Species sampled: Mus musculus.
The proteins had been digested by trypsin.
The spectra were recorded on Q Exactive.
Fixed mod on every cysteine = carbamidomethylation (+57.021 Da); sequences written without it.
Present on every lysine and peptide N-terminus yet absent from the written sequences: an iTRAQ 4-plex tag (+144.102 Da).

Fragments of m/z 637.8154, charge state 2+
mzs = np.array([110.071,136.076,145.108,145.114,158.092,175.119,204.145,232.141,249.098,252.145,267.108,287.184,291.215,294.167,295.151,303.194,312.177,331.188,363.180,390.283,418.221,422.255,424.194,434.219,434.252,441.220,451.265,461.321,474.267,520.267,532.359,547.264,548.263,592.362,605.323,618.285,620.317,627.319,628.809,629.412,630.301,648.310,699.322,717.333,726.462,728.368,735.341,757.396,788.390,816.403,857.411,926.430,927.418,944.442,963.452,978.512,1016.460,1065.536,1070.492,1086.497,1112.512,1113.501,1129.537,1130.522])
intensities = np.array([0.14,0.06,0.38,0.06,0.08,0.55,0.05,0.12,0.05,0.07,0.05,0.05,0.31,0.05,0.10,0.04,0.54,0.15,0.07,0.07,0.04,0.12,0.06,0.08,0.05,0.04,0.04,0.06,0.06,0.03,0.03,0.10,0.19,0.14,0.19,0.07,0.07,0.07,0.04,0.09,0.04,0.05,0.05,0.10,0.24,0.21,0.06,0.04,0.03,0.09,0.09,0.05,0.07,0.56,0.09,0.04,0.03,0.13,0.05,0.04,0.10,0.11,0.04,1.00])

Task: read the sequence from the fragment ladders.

The precursor ion (m/z 637.8154, charge 2+) has a neutral mass of 1273.616 Da.

y ladder as read from the C-terminus, with water plus a proton (19.018) as the base:
y1 175.119: +156.101 = R
y2 312.177: +137.058 = H
y3 441.220: +129.043 = E
y ion 627.319: +186.099 = a gap that could be W, or S + V
y ion 728.368: +101.049 = T
y ion 857.411: +129.043 = E
y ion 944.442: +87.031 = S
Delta mass, final y ion to intact peptide (MH+): 330.18 = W with the terminal +144.10

With a proton (1.007) as the starting point, the b ladder from the N-terminus reads:
b1 331.188: +330.181 = W with the terminal +144.10
b2 418.221: +87.033 = S
b3 547.264: +129.043 = E
b4 648.310: +101.046 = T
b5 735.341: +87.031 = S
b7 963.452: +228.111 = a gap that could be D + L/I, or E + V, or M + P
Delta mass, final b ion to full peptide (MH+ minus water): 293.16 = a gap that could be H + R

Across the two ladders, b 735.341 to the complement of y 441.220: 99.07 = V

The matching peptide is WSETSVEHR; 1273.617 Da is its calculated mass.

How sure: 0.99
Peaks accounted for: 175.12 y1 | 312.18 y2 | 441.22 y3 | 627.32 y5 | 728.37 y6 | 857.41 y7 | 944.44 y8 | 331.19 b1 | 418.22 b2 | 547.26 b3 | 648.31 b4 | 735.34 b5 | 963.45 b7 | 158.09 y1-NH3 | 294.17 y2-H2O | 295.15 y2-NH3 | 424.19 y3-NH3 | 926.43 y8-H2O | 927.42 y8-NH3 | 630.30 b4-H2O | 717.33 b5-H2O | 816.40 b6-H2O | 303.19 a1 | 620.32 a4 | 628.81 parent-H2O++ | 249.10 internal-EH-H2O | 267.11 internal-EH | 110.07 immonium H | 145.11 intact tag